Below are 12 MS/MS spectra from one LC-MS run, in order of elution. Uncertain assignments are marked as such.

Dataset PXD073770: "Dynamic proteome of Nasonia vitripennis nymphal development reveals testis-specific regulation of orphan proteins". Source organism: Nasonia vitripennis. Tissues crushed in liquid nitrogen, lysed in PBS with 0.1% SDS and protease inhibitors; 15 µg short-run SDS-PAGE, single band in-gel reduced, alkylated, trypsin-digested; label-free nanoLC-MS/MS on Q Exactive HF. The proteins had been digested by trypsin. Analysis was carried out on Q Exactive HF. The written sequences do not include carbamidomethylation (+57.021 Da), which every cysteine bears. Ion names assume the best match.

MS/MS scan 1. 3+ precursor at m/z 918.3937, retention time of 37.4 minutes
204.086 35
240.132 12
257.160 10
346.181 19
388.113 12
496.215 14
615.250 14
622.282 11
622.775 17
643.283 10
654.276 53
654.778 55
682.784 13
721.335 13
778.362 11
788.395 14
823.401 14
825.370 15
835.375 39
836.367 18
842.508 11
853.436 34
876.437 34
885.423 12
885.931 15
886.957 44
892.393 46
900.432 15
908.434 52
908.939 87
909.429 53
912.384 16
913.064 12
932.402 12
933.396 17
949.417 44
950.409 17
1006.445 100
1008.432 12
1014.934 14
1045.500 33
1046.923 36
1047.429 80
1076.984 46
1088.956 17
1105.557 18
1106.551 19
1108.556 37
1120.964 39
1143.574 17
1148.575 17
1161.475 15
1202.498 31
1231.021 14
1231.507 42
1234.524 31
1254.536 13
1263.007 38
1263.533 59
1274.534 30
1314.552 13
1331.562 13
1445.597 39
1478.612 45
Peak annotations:
346.181 → y3
721.335 → y7
778.362 → y8
835.375 → y9
892.393 → y10
949.417 → y11
1006.445 → y12
654.276 → y15(2+)
682.784 → y16(2+)
1478.612 → y18
932.402 → y22(2+)
1046.923 → y25(2+)
1234.524 → y29(2+)
1263.007 → y30(2+)
1274.534 → b15
1331.562 → b16
1445.597 → b18
622.282 → y15-CH4SO(2+)
1014.934 → y25-CH4SO(2+)
1202.498 → y29-CH4SO(2+)
1231.021 → y30-CH4SO(2+)
496.215 → b7-NH3
643.283 → b8-NH3
1314.552 → b16-NH3
950.409 → b24-H2O(2+)
912.384 → prec-NH3(3+)
654.778 → y15(2+)+i
1047.429 → y25(2+)+i
Possible identities:
1. GGIGGGNFGGDRGGN[+0.9840]GGGPGM[+15.9949]GGGGGGGFNGNR as its M+1 isotope - strong, 90%
Neutral mass: 2752.159 Da (M+1 peak)
Order not shown by the fragments: G1-I3, G5-F8, G9-D11, R12-N15, P19-M21, G27-N30, G31-R33

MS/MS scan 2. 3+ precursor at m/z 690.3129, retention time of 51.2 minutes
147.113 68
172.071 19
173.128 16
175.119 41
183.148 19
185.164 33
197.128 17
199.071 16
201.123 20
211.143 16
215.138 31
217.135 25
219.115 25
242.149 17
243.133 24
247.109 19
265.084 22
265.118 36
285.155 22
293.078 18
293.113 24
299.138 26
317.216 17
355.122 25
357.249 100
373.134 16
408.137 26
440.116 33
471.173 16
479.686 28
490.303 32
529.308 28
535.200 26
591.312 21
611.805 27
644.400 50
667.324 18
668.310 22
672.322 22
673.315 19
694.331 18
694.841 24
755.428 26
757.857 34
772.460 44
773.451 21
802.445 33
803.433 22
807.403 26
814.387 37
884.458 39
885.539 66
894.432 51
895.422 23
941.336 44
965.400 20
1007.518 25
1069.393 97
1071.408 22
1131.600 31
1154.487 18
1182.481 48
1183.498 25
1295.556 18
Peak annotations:
147.113 → y1
197.128 → y3(2+)
490.303 → y4
694.331 → y12(2+)
293.113 → b2
408.137 → b3
265.118 → a2
Possible identities:
1. YEDICPSTHNM[+15.9949]DVPFVK as its M+1 isotope - weak, 50%
2. something unlisted - weak, 50%
Neutral mass: 2067.917 Da (M+1 peak)

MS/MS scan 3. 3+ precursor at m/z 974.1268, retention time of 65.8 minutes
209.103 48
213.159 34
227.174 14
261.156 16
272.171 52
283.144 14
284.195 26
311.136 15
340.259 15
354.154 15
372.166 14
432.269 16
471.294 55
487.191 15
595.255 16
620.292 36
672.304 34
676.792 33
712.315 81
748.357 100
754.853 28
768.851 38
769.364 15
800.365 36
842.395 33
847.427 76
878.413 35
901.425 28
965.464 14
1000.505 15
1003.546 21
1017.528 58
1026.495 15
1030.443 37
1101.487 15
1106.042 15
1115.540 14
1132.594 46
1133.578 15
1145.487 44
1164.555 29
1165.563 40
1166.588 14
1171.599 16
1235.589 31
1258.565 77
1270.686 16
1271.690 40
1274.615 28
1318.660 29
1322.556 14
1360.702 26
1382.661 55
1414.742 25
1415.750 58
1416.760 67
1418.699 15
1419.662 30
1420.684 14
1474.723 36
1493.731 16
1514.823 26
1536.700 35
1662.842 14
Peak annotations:
620.292 → y6
748.357 → y8
847.427 → y9
1017.528 → y11
1164.555 → y12
1235.589 → y13
1382.661 → y14
372.166 → b3
487.191 → b4
1030.443 → b9
1101.487 → b10
676.792 → b12(2+)
712.315 → b13(2+)
1536.700 → b14
768.851 → b14(2+)
842.395 → b15(2+)
1000.505 → y11-NH3
1171.599 → y13-CH4SO
1662.842 → y17-H2O
354.154 → b3-H2O
1165.563 → y12+i
Possible identities:
1. FSHDSDLEVAHNAIFAM[+15.9949]GLVGAGTNNSK as its M+2 isotope - strong, 90%
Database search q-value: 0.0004
Neutral mass: 2919.359 Da (M+2 peak)
Order not shown by the fragments: F1-H3, S5-V9, H11-N12, G18-L19, G21-A22, G23-K28

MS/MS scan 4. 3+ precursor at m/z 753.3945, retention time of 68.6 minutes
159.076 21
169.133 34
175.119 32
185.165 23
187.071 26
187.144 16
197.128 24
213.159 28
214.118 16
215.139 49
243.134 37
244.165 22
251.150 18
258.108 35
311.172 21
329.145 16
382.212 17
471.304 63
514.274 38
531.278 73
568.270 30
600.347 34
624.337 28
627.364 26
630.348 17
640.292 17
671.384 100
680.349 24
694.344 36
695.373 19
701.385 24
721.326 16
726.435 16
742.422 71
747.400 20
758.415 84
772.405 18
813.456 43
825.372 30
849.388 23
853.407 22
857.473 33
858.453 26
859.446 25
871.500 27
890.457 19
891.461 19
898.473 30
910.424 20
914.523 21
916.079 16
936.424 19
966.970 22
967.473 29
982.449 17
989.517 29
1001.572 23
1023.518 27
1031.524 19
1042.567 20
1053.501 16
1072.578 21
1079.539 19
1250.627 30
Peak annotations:
175.119 → y1
671.384 → y7
758.415 → y8
871.500 → y9
853.407 → y17(2+)
966.970 → y19(2+)
1023.518 → y20(2+)
213.159 → b2
747.400 → b7
1250.627 → b12
694.344 → b13(2+)
185.165 → a2
967.473 → y19(2+)+i
Possible identities:
1. VLLNLGDSVTTDHISPAGSIAR with a sodium ion in place of a proton (+21.982 Da) (unlocalised) - weak, 40%
2. something unlisted - weak, 60%
Neutral mass: 2257.162 Da

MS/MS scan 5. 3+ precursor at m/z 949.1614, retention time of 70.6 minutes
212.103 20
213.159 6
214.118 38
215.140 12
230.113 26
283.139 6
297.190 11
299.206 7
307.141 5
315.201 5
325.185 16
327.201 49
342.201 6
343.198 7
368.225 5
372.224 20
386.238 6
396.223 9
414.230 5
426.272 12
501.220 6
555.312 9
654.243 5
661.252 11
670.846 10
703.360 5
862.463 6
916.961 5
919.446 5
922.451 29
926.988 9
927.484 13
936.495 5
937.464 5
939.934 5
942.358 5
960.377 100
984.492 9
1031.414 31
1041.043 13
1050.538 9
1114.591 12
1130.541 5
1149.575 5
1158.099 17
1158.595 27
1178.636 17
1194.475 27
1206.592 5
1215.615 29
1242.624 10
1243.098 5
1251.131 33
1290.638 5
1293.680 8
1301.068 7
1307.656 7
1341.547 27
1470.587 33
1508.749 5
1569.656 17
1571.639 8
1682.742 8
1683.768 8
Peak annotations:
372.224 → y3
922.451 → y8
1050.538 → y9
1178.636 → y10
1293.680 → y11
862.463 → y15(2+)
926.988 → y16(2+)
984.492 → y17(2+)
1041.043 → y18(2+)
1114.591 → y19(2+)
1158.099 → y20(2+)
1215.615 → y21(2+)
1251.131 → y22(2+)
1307.656 → y23(2+)
230.113 → b3
343.198 → b4
414.230 → b5
1149.575 → y20-NH3(2+)
1206.592 → y21-H2O(2+)
1242.624 → y22-NH3(2+)
212.103 → b3-H2O
325.185 → b4-H2O
396.223 → b5-H2O
315.201 → a4
386.238 → a5
342.201 → int(LLD)
927.484 → y16(2+)+i
1158.595 → y20(2+)+i
Possible identities:
1. GATLADSFLDEGFLLDKKPGMHQPQK as its M+2 isotope - very strong, 99%
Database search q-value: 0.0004
Neutral mass: 2844.462 Da (M+2 peak)
Order not shown by the fragments: G1-T3, G12-L15, P19-Q23, P24-K26

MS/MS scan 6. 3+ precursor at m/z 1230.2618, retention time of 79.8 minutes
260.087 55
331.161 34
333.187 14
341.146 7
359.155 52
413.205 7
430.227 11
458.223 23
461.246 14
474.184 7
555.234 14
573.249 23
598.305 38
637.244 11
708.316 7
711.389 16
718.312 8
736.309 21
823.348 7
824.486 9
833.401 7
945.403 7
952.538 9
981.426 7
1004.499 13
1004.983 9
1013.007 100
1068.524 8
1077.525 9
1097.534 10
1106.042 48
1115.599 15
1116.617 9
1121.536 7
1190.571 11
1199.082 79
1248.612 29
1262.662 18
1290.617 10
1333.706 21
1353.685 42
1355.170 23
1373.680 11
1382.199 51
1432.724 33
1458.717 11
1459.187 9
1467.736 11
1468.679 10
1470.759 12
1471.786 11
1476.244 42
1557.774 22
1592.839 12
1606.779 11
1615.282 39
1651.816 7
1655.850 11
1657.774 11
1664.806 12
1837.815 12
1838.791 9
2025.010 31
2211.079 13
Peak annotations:
333.187 → y3
461.246 → y4
598.305 → y5
711.389 → y6
824.486 → y7
952.538 → y8
1115.599 → y9
1262.662 → y10
1333.706 → y11
1470.759 → y12
1655.850 → y14
2025.010 → y18
1013.007 → y18(2+)
1077.525 → y19(2+)
2211.079 → y20
1106.042 → y20(2+)
1199.082 → y21(2+)
1248.612 → y22(2+)
1353.685 → y24(2+)
1382.199 → y25(2+)
1432.724 → y26(2+)
1476.244 → y27(2+)
1557.774 → y28(2+)
1615.282 → y29(2+)
1664.806 → y30(2+)
260.087 → b3
359.155 → b4
458.223 → b5
573.249 → b6
736.309 → b7
823.348 → b8
981.426 → b10
1290.617 → b13
1004.499 → y18-NH3(2+)
1068.524 → y19-H2O(2+)
1097.534 → y20-NH3(2+)
1190.571 → y21-NH3(2+)
1373.680 → y25-NH3(2+)
1467.736 → y27-NH3(2+)
1606.779 → y29-NH3(2+)
341.146 → b4-H2O
555.234 → b6-H2O
718.312 → b7-H2O
1458.717 → b14-H2O
331.161 → a4
430.227 → a5
708.316 → a7
Possible identities:
1. SGDVVDYSTGPIVWGEPGTNGQHAFYQLIHQGTR as its M+2 isotope - very strong, 99%
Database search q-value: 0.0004
Neutral mass: 3687.764 Da (M+2 peak)
Order not shown by the fragments: S1-D3, P11-I12, P17-N20, G21-Q22, G32-R34

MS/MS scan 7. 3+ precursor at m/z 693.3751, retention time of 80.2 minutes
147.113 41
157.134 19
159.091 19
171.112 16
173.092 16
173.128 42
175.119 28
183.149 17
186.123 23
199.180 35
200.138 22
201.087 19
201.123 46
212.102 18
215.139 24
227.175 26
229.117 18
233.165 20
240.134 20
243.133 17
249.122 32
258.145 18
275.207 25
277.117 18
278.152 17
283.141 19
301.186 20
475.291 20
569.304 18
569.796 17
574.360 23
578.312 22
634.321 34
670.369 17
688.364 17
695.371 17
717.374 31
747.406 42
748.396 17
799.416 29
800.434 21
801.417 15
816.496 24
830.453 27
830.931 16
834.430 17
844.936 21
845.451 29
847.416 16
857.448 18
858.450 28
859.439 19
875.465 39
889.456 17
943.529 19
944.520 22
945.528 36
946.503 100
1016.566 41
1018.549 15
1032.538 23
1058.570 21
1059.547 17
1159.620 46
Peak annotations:
147.113 → y1
278.152 → y2
634.321 → y5
747.406 → y6
875.465 → y7
946.503 → y8
1159.620 → y10
200.138 → b2
1032.538 → b10
857.448 → y7-H2O
830.931 → y15-NH3(2+)
240.134 → int(SIG-H2O)
258.145 → int(SIG)
858.450 → y7-H2O+i
Possible identities:
1. AKSIGLSNFNVAQIENIMK as its M+1 isotope - very strong, 98%
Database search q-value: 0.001
Neutral mass: 2077.103 Da (M+1 peak)
Order not shown by the fragments: A1-K2, S3-F9, E15-I17

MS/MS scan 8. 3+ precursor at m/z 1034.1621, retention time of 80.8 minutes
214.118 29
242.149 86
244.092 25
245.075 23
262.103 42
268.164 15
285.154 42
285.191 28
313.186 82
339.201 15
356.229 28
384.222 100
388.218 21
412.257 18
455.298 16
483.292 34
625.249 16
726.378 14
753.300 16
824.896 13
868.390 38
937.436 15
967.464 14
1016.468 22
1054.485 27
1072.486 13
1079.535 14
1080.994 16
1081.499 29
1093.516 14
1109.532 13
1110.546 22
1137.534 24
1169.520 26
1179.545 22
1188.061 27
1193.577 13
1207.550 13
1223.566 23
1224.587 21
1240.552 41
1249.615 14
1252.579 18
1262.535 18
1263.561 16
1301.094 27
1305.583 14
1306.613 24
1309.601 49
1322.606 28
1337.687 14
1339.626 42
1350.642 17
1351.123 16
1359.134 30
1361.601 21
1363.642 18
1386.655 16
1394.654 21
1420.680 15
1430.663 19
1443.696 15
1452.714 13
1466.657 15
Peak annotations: -
Possible identities: unknown
Neutral mass: 3099.464 Da

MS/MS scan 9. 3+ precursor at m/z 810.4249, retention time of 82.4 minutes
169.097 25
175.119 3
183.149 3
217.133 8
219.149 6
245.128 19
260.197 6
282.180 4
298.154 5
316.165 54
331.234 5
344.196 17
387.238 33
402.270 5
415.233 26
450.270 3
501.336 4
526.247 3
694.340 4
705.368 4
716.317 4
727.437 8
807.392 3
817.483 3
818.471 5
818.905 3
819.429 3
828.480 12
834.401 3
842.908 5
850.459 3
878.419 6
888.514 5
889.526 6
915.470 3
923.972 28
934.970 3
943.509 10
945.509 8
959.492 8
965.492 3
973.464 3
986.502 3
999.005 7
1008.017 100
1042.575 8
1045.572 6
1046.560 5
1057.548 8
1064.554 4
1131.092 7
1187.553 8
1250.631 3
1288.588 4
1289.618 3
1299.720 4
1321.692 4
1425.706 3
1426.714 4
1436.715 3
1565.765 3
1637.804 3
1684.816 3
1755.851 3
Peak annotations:
260.197 → y2
331.234 → y3
402.270 → y4
501.336 → y5
727.437 → y7
828.480 → y8
943.509 → y9
1042.575 → y10
1299.720 → y13
1436.715 → y14
1565.765 → y15
818.905 → y16(2+)
923.972 → y18(2+)
959.492 → y19(2+)
1008.017 → y20(2+)
1057.548 → y21(2+)
705.368 → y21(3+)
1131.092 → y22(2+)
169.097 → b2
316.165 → b3
415.233 → b4
999.005 → y20-H2O(2+)
298.154 → b3-H2O
1684.816 → b17-H2O
387.238 → a4
217.133 → int(PF-CO)
245.128 → int(PF)
282.180 → int(APL)
344.196 → int(PFV)
450.270 → int(PAPLA)
Possible identities:
1. APFVPAPLAEDGTVVDTPEVAALK + a sodium ion in place of a proton (+21.982 Da) (site open) - strong, 90%
Neutral mass: 2428.253 Da

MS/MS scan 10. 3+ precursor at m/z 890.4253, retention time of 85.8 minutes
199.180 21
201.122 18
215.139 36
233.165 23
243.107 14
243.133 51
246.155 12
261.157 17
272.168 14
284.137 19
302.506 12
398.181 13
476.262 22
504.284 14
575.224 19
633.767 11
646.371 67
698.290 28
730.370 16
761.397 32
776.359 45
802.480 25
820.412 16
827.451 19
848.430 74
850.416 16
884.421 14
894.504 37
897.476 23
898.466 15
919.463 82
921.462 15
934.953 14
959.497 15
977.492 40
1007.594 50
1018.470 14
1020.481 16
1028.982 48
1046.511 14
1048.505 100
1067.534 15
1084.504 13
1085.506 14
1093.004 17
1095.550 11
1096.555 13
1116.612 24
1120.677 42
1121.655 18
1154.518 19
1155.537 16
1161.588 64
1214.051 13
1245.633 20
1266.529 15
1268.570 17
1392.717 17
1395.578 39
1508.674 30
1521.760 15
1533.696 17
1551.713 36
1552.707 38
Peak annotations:
246.155 → y2
476.262 → y4
646.371 → y6
761.397 → y7
848.430 → y8
919.463 → y9
1048.505 → y10
1161.588 → y11
884.421 → y16(2+)
934.953 → y17(2+)
1028.982 → y19(2+)
1093.004 → y20(2+)
1214.051 → y22(2+)
243.133 → b2
1266.529 → b11
1395.578 → b12
1508.674 → b13
1020.481 → y19-NH3(2+)
1084.504 → y20-NH3(2+)
215.139 → a2
243.107 → int(NQ)
Possible identities:
1. IENQQGMTNLDEIIEASDGIMVAR with a sodium ion in place of a proton (+21.982 Da) (unlocalised) - strong, 90%
Neutral mass: 2668.254 Da

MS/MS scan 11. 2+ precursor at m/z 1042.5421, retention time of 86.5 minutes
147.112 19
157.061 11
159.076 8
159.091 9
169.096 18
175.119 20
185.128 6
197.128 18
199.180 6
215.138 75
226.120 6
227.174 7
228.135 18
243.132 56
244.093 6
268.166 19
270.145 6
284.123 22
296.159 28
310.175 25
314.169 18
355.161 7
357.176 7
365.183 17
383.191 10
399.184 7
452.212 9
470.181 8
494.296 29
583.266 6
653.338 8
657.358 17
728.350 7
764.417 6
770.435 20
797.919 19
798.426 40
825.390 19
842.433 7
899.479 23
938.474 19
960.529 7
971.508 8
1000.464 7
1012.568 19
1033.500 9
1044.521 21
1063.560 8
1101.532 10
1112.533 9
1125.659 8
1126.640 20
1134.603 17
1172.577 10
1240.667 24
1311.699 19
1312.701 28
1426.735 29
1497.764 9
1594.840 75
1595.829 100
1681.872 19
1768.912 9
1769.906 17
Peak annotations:
147.112 → y1
310.175 → y2
494.296 → y4
657.358 → y5
770.435 → y6
899.479 → y7
1012.568 → y8
1125.659 → y9
1240.667 → y10
1311.699 → y11
1426.735 → y12
1497.764 → y13
1594.840 → y14
797.919 → y14(2+)
1681.872 → y15
1768.912 → y16
243.132 → b2
314.169 → b3
296.159 → b3-H2O
383.191 → b4-H2O
215.138 → a2
159.076 → int(AS)
169.096 → int(PA)
185.128 → int(LA)
199.180 → int(LL-CO)
227.174 → int(LL)
284.123 → int(PAD)
355.161 → int(PADA)
583.266 → int(PADADL)
798.426 → y14(2+)+i
1312.701 → y11+i
1769.906 → y16+i
Possible identities:
1. ELASSPADADLLELYALYK as its M+2 isotope - very strong, 99%
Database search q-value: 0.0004
Neutral mass: 2083.070 Da (M+2 peak)
Order not shown by the fragments: E1-L2, A16-L17

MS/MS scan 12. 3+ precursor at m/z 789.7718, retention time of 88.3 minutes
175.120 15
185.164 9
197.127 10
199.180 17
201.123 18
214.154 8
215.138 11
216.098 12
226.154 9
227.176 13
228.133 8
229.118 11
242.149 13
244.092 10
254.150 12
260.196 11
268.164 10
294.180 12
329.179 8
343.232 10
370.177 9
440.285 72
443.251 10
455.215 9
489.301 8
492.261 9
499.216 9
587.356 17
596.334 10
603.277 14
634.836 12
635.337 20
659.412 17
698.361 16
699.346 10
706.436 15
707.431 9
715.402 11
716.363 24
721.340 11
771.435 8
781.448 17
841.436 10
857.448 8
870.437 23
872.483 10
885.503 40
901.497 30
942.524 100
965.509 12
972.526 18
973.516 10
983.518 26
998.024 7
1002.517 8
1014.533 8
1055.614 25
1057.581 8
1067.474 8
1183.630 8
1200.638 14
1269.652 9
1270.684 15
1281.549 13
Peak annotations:
260.196 → y2
489.301 → y4
659.412 → y6
885.503 → y8
443.251 → y8(2+)
942.524 → y9
1055.614 → y10
1270.684 → y12
242.149 → b2
603.277 → b5
716.363 → b6
870.437 → b8
983.518 → b9
1183.630 → b11
455.215 → b4-NH3
698.361 → b6-H2O
699.346 → b6-NH3
965.509 → b9-H2O
214.154 → a2
197.127 → int(IT-H2O)
199.180 → int(IL-CO)
201.123 → int(LS)
215.138 → int(IT)
216.098 → int(SQ)
227.176 → int(IL)
268.164 → int(LPG)
329.179 → int(LSQ)
596.334 → int(PGILSQ)
Possible identities:
1. QITEMLPGILSQLGPEGLTQLK as its M+1 isotope - very strong, 99%
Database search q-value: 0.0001
Neutral mass: 2366.294 Da (M+1 peak)
Order not shown by the fragments: Q1-I2, T3-M5, P7-G8, P15-E16, G17-L18, T19-Q20, L21-K22